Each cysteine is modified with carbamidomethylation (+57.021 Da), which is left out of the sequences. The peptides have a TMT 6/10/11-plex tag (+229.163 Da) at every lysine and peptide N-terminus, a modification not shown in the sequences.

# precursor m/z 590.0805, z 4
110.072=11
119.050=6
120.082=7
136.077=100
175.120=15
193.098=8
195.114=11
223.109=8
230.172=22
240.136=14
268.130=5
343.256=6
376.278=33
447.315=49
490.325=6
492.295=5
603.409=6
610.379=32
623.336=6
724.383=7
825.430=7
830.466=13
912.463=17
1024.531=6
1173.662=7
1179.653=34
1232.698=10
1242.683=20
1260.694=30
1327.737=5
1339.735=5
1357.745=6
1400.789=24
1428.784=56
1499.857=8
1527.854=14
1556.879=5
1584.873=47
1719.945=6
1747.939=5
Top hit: LGYAGRPASASPAVGYYAK
Confidence in the match: secure, 99%
Molecular formula: C103[13C]8H171N25[15N]2O29
Theoretical neutral mass: 2356.2945 Da
Precursor error: -0.7 ppm
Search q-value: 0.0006
Source protein: 2-oxoglutarate dehydrogenase E1 component (odhA, Q59106)
Location: 909-927
Taxon: Cupriavidus necator
Neutral mass: 2356.293 Da
Assigned peaks: Imm-Y at 136.077, cleaved tag at 230.172, b_1 at 343.256, y_1 at 376.278, y_2 at 447.315, y_3 at 610.379, y_5 at 830.466, b_10 at 1173.662, a_11 at 1232.698, b_11-18 at 1242.683, b_11 at 1260.694, b_12-18 at 1339.735, b_12 at 1357.745, a_13 at 1400.789, b_13 at 1428.784, a_14 at 1499.857, b_14 at 1527.854, a_15 at 1556.879, b_15 at 1584.873, a_16 at 1719.945, b_16 at 1747.939

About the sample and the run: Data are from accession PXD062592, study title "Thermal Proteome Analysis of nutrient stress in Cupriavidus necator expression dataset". The sample is from Cupriavidus necator H16. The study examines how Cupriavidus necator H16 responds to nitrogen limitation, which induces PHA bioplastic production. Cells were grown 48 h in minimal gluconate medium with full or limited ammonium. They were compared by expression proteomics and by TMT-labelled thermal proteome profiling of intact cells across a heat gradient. Sample conditions: strain: H16; material: cells. Proteins were cut into peptides with trypsin. The instrument used was Q Exactive. Note that fragments of known charge are reported as if singly charged.